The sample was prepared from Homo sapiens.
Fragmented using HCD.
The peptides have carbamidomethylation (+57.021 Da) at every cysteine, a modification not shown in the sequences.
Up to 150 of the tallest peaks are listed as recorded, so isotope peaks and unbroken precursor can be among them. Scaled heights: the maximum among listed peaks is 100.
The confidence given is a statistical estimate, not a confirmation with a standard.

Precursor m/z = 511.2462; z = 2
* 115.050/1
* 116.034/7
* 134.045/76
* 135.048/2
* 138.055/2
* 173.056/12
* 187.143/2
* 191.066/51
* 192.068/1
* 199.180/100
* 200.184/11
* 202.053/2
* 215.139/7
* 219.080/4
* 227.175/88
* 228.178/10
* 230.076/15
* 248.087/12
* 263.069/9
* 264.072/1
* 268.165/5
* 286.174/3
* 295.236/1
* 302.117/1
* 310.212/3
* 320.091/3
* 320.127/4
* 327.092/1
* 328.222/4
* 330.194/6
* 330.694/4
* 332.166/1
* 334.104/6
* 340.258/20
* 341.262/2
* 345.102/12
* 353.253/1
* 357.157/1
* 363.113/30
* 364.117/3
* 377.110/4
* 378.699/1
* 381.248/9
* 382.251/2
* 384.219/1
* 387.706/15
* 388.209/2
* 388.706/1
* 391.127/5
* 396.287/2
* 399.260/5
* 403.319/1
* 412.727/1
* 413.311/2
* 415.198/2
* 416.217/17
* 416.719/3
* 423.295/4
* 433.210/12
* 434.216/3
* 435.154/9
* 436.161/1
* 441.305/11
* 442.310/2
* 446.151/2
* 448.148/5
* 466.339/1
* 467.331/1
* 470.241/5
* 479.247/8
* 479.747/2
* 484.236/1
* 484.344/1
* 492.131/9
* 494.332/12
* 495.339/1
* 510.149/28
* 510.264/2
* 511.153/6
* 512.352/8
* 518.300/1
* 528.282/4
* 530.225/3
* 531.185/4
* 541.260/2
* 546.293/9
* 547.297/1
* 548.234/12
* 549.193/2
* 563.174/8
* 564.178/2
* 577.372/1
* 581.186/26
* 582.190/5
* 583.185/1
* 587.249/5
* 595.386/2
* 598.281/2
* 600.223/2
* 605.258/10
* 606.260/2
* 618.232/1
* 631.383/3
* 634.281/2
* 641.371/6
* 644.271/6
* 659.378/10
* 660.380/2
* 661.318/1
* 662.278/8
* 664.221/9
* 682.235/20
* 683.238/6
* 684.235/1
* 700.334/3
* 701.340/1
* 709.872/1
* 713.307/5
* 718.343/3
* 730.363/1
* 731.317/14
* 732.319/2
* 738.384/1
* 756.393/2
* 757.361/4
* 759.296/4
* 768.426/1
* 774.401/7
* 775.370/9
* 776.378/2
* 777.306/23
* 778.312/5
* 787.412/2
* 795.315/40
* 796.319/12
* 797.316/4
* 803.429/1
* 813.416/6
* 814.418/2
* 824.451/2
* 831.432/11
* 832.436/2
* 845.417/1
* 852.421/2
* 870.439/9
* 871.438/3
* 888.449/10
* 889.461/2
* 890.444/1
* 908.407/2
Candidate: LILTAM[+15.9949]DGGD
Match confidence: 0.99
Alternatives: -
Mods: oxidation on M6 | Calculated monoisotopic mass: 1020.4798 Da | Explained intensity: 76% | Source protein: Protocadherin gamma-B1 (PCDHGB1, Q9Y5G3) | Position in protein: 207-216 | Protein's organism: Homo sapiens | Order taken from the database: A5-M6
Identified fragments: internal GG = 115.050, y1-H2O = 116.034, y1 = 134.045, y1 13C = 135.048, y2-H2O = 173.056, internal LT-CO = 187.143, y2 = 191.066, y2 13C = 192.068, a2 = 199.180, a2 13C = 200.184, internal LT = 215.139, internal AM[+15.9949] = 219.080, b2 = 227.175, b2 13C = 228.178, y3-H2O = 230.076, y3 = 248.087, internal M[+15.9949]D = 263.069, internal M[+15.9949]D 13C = 264.072, internal LTA-H2O = 268.165, internal LTA = 286.174, internal TAM[+15.9949]-H2O = 302.117, internal ILT-H2O = 310.212, internal M[+15.9949]DG = 320.091, internal TAM[+15.9949] = 320.127, internal ILT = 328.222, internal AM[+15.9949]D = 334.104, b3 = 340.258, b3 13C = 341.262, y4-H2O = 345.102, y4 = 363.113, y4 13C = 364.117, internal M[+15.9949]DGG = 377.110, internal AM[+15.9949]DG = 391.127, internal ILTA = 399.260, a4 = 413.311, b4-H2O = 423.295, internal LTAM[+15.9949] = 433.210, internal LTAM[+15.9949] 13C = 434.216, internal TAM[+15.9949]D = 435.154, internal TAM[+15.9949]D 13C = 436.161, b4 = 441.305, b4 13C = 442.310, y5-CH4SO = 446.151, prec-CH4SO²⁺ = 479.247, prec-CH4SO²⁺ 13C = 479.747, b5-H2O = 494.332, b5-H2O 13C = 495.339, y6-H2O = 563.174, y6-H2O 13C = 564.178, y6 = 581.186, y6 13C = 582.190, y7-CH4SO = 618.232, a6 = 631.383, b6-H2O = 641.371, b6 = 659.378, b6 13C = 660.380, y7-H2O = 664.221, y7 = 682.235, y7 13C = 683.238, y7 13C2 = 684.235, y8-CH4SO = 731.317, y8-CH4SO 13C = 732.319, b7-H2O = 756.393, b7 = 774.401, y8-H2O = 777.306, y8-H2O 13C = 778.312, y8 = 795.315, y8 13C = 796.319, y8 13C2 = 797.316, a8 = 803.429, b8-H2O = 813.416, b8-H2O 13C = 814.418, b9-CH4SO = 824.451, b8 = 831.432, b8 13C = 832.436, b9-H2O = 870.439, b9-H2O 13C = 871.438, b9 = 888.449, y9 = 908.407